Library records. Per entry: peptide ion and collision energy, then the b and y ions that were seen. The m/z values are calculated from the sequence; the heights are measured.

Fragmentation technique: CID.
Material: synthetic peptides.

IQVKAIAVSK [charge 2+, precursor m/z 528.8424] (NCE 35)
234.145 180 y2+
242.150 450 b2+
270.679 20 b5++
327.221 10 b6++
333.213 50 y3+
341.218 200 b3+
362.739 20 b7++
404.250 110 y4+
408.271 60 y8++
412.274 40 b8++
455.790 40 b9++
469.313 30 b4+
472.300 290 y9++
517.334 150 y5+
540.350 30 b5+
588.372 310 y6+
653.434 80 b6+
716.466 529 y7+
724.472 100 b7+
815.535 999 y8+
823.540 260 b8+
910.572 170 b9+
943.594 20 y9+

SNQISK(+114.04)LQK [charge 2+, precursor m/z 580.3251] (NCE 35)
202.082 90 b2+
275.171 70 y2+
330.141 240 b3+
388.255 160 y3+
415.758 10 y6++
443.225 280 b4+
479.788 470 y7++
507.272 10 b8++
530.257 80 b5+
536.809 80 y8++
630.393 140 y4+
717.425 999 y5+
772.395 80 b6+
830.509 440 y6+
885.479 110 b7+
958.568 120 y7+
1013.537 210 b8+

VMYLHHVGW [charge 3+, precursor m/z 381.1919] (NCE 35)
205.097 120 y1+
231.116 60 b2+
249.627 20 y4++
262.119 60 y2+
318.156 10 y5++
361.187 30 y3+
374.698 90 y6++
391.194 20 b6++
440.729 50 b7++
456.230 699 y7++
469.239 350 b8++
498.246 30 y4+
521.750 999 y8++
635.305 30 y5+
748.389 10 y6+
781.381 30 b6+

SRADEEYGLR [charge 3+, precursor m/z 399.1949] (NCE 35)
175.119 20 y1+
244.140 20 b2+
254.648 300 y4++
280.127 60 b5++
288.203 50 y2+
319.169 20 y5++
345.224 999 y3+
426.180 330 b7++
430.204 40 b4+
454.691 60 b8++
508.288 420 y4+
511.233 10 b9++
559.247 80 b5+
637.330 30 y5+
688.290 170 b6+

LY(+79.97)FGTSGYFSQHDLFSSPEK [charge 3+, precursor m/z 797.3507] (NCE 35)
357.121 190 b2+
373.208 20 y3+
460.240 20 y4+
504.189 60 b3+
530.259 40 y9++
547.272 30 y5+
561.211 20 b4+
594.288 30 y10++
637.804 50 y11++
662.259 30 b5+
694.341 40 y6+
711.338 50 y12++
734.800 30 b12++
749.291 50 b6+
807.425 30 y7+
821.381 110 y14++
848.856 10 b14++
864.897 140 y15++
915.421 60 y16++
922.452 40 y8+
943.931 310 y17++
969.375 20 b8+
1009.422 30 b17++
1017.466 999 y18++
1059.510 50 y9+
1116.444 20 b9+
1122.470 30 b19++
1138.980 130 y19++
1274.601 30 y11+
1421.670 20 y12+

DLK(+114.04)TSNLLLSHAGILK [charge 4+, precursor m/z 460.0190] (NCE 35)
229.118 100 b2+
236.132 20 b3++
260.197 10 y2+
317.871 40 y9+++
319.703 20 y6++
330.172 40 b5++
355.566 60 y10+++
363.219 110 y7++
373.281 20 y3+
387.193 40 b6++
393.580 50 y11+++
419.761 529 y8++
422.591 70 y12+++
430.302 30 y4+
443.735 130 b7++
446.245 130 b11+++
469.925 20 b12+++
471.256 40 b3+
476.303 639 y9++
500.277 60 b8++
501.340 20 y5+
526.626 10 b14+++
532.845 200 y10++
536.986 999 y14+++
556.819 10 b9++
564.321 20 b15+++
572.304 30 b4+
574.681 80 y15+++
589.866 270 y11++
633.382 70 y12++
659.336 20 b5+
683.906 60 y13++
725.430 20 y7+
773.379 30 b6+
886.463 20 b7+

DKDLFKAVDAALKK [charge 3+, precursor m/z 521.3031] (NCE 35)
244.129 50 b2+
265.687 10 y5++
275.208 20 y2+
323.200 20 y6++
359.156 60 b3+
372.734 30 y7++
388.292 30 y3+
408.253 100 y8++
409.724 30 b7++
459.329 130 y4+
472.240 130 b4+
530.366 130 y5+
545.835 110 y10++
552.290 20 b10++
587.809 40 b11++
602.377 160 y11++
619.309 90 b5+
644.351 70 b12++
645.393 250 y6+
659.890 999 y12++
708.398 100 b13++
744.461 110 y7+
747.404 70 b6+
815.499 130 y8+
818.441 20 b7+
917.509 20 b8+
943.594 10 y9+
1174.610 20 b11+
1287.694 50 b12+

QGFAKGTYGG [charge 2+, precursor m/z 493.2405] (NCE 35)
186.087 59 b2+
296.124 823 y3+
333.156 338 b3+
397.172 73 y4+
400.701 353 y8++
404.193 220 b4+
427.214 294 b8++
429.211 103 y9++
454.193 999 y5+
455.725 206 b9++
532.288 44 b5+
582.288 779 y6+
653.325 705 y7+
690.357 118 b7+
800.394 294 y8+
853.420 88 b8+
857.415 88 y9+

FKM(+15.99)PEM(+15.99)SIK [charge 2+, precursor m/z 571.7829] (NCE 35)
276.171 480 b2+
347.229 20 y3+
360.683 20 y6++
423.206 270 b3+
434.201 40 y7++
442.188 10 b7++
494.264 50 y4+
498.730 140 b8++
520.259 10 b4+
623.307 20 y5+
649.301 30 b5+
720.360 999 y6+
796.337 10 b6+
867.395 839 y7+
883.369 10 b7+
996.453 90 b8+

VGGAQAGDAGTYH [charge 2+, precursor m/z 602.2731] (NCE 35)
214.119 40 b3+
285.156 120 b4+
319.140 50 y2+
396.170 280 y8++
413.214 190 b5+
420.188 60 y3+
460.199 80 y9++
477.209 180 y4+
484.251 260 b6+
495.717 60 y10++
541.273 70 b7+
548.246 400 y5+
552.739 200 y12++
656.300 160 b8+
663.273 130 y6+
720.295 999 y7+
727.337 80 b9+
784.358 20 b10+
791.332 869 y8+
885.406 20 b11+
919.390 250 y9+
990.428 30 y10+
1047.449 50 y11+
1048.469 80 b12+
1104.470 30 y12+

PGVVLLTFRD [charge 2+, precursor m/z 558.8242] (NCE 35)
254.150 430 b3+
290.146 60 y2+
326.177 50 y5++
353.218 430 b4+
437.214 290 y3+
466.302 579 b5+
492.305 919 b9++
538.262 829 y4+
579.386 360 b6+
651.346 999 y5+
680.434 120 b7+
764.430 979 y6+
827.503 10 b8+
863.499 569 y7+
962.567 120 y8+
1019.588 80 y9+

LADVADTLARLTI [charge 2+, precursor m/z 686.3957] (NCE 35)
233.150 50 y2+
300.155 40 b3+
346.234 40 y3+
399.224 30 b4+
470.261 40 b5+
502.335 110 y4+
513.783 230 b10++
536.822 20 y10++
570.325 170 b11++
573.372 170 y5+
585.288 100 b6+
620.848 999 b12++
629.854 30 y12++
686.456 50 y6+
787.504 50 y7+
799.420 100 b8+
870.457 70 b9+
902.531 90 y8+
973.568 90 y9+
1026.558 220 b10+
1072.636 20 y10+
1139.642 230 b11+
1187.663 20 y11+
1240.690 20 b12+

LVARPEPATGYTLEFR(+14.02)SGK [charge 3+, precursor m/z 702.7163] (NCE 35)
213.160 30 b2+
284.197 50 b3+
291.166 80 y3+
304.679 90 y5++
333.700 40 b6++
369.201 70 y6++
382.227 50 b7++
417.745 20 b8++
425.743 210 y7++
440.298 120 b4+
461.283 130 y4+
468.269 90 b9++
476.267 310 y8++
496.780 100 b10++
537.351 50 b5+
557.798 270 y9++
578.311 220 b11++
586.309 280 y10++
608.352 829 y5+
628.835 450 b12++
636.833 310 y11++
666.393 460 b6+
672.351 130 y12++
685.377 470 b13++
720.878 180 y13++
737.394 999 y6+
749.899 80 b14++
763.446 50 b7+
785.399 50 y14++
823.433 80 b15++
833.925 170 y15++
834.483 529 b8+
850.478 789 y7+
908.491 380 b16++
911.976 200 y16++
935.531 330 b9+
947.495 320 y17++
951.526 819 y8+
952.007 490 b17++
980.518 280 b18++
992.552 589 b10+
997.029 20 y18++
1114.589 120 y9+
1155.616 270 b11+
1171.611 140 y10+
1256.663 140 b12+
1272.658 30 y11+
1369.747 20 b13+
1498.790 40 b14+